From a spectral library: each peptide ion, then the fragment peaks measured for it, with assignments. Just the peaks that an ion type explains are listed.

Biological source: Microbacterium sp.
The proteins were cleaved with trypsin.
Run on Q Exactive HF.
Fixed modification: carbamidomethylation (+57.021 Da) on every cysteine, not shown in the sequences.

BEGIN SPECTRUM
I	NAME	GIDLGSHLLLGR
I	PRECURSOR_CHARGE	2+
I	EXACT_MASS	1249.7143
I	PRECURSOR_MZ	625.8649
110.072|21.4 imm. H,
143.118|100.0 a2,
171.113|50.3 b2,
175.119|29.1 y1,
232.140|22.4 y2,
286.139|53.4 b3,
345.224|12.4 y3,
458.308|24.7 y4,
571.390|26.2 y5,
708.449|12.0 y6,
795.477|9.3 y7,
852.512|65.0 y8,
965.591|13.5 y9,
1080.610|12.5 y10
END SPECTRUM
Probability: 99%

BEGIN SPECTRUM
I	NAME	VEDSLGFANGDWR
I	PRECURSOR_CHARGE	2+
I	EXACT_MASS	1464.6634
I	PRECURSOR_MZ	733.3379
102.055|9.4 imm. E,
120.081|14.7 imm. F,
143.117|3.7 internal LG-CO,
159.091|3.1 imm. W,
171.113|2.8 internal LG,
175.119|16.9 y1,
201.123|48.2 a2,
203.066|8.6 internal DS,
205.096|2.8 internal GF,
229.118|43.0 b2,
245.076|9.3 internal ED,
314.097|8.7 internal EDS-H2O,
316.149|2.7 a3,
332.108|4.1 internal EDS,
344.142|12.7 b3,
361.197|82.1 y2,
413.168|9.6 b4-H2O,
431.177|11.5 b4,
533.245|4.1 y4,
647.291|13.2 y5,
718.325|26.1 y6,
865.393|25.6 y7,
922.416|100.0 y8,
1035.504|18.3 y9,
1122.524|16.3 y10,
1237.560|27.3 y11
END SPECTRUM
Probability: 99%

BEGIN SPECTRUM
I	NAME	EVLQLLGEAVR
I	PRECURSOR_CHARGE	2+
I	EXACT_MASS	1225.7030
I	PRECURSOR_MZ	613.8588
86.097|100.0 imm. L/I,
101.071|15.8 imm. Q,
102.055|5.2 a1,
158.092|5.0 y1-NH3,
171.113|9.2 internal LG,
175.119|32.4 y1,
185.164|1.9 internal VL-CO,
201.123|74.5 a2,
211.107|13.0 b2-H2O,
213.159|1.9 internal VL,
214.155|6.1 internal LQ-CO,
229.118|57.1 b2,
242.150|60.7 internal LQ,
257.161|4.0 y2-NH3,
258.108|5.4 internal GEA,
274.187|4.9 y2,
324.191|20.7 b3-H2O,
341.217|8.2 internal VLQ,
342.202|11.8 b3,
345.224|18.5 y3,
355.234|13.6 internal LQL,
357.176|3.5 internal GEAV,
371.192|3.3 internal LGEA,
452.250|14.4 b4-H2O,
453.234|1.6 b4-NH3,
470.260|9.3 b4,
474.264|7.5 y4,
531.289|78.6 y5,
565.335|5.1 b5-H2O,
583.344|4.7 b5,
644.372|80.2 y6,
757.456|86.2 y7,
867.500|4.5 y8-H2O,
868.489|14.7 y8-NH3,
885.515|49.5 y8,
998.599|33.2 y9
END SPECTRUM
Probability: 99%

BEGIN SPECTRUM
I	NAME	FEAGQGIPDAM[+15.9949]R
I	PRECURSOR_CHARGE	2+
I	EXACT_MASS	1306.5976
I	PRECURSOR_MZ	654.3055
120.081|100.0 imm. F,
129.066|10.7 internal AG,
158.092|9.5 y1-NH3,
175.118|20.5 y1,
249.124|54.2 a2,
277.120|78.1 b2,
348.152|14.3 b3,
393.190|13.5 y3,
541.272|60.6 y5-CH4SO,
605.272|79.6 y5,
711.380|30.8 y7-CH4SO,
775.372|13.4 y7
END SPECTRUM
Probability: 99%